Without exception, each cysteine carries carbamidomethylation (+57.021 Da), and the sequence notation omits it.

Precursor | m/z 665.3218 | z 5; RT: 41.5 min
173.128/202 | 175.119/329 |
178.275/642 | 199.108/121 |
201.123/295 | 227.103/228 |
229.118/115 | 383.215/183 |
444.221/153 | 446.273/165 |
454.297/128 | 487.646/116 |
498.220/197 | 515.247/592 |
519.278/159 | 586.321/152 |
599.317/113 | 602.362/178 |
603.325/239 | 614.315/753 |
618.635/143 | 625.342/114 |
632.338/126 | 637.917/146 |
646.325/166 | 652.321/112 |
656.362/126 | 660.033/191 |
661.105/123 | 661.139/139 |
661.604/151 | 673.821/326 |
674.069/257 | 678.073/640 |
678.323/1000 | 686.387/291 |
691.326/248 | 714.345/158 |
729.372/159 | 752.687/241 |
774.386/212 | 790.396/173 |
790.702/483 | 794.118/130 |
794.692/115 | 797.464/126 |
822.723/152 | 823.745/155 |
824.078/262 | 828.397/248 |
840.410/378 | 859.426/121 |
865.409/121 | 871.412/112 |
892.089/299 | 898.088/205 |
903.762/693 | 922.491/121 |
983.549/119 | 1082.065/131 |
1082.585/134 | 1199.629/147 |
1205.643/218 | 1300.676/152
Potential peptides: {"K(ac)TDQVPEINDWTHCVETSQSQSHTLAIR": "doubtful, 35%"}
Interpreted peaks:
mz,ion
175.119,y1
498.220,b4-NH3
515.247,b4
586.321,a5
614.315,b5
618.635,y16+++
652.321,y17+++
714.345,y18+++
729.372,y13++
752.687,y19+++
790.702,y20+++
797.464,y7
828.397,y21+++
840.410,b7
871.412,y22+++
903.762,y23+++

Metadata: Protein cleavage by trypsin. Instrument | Orbitrap Fusion Lumos.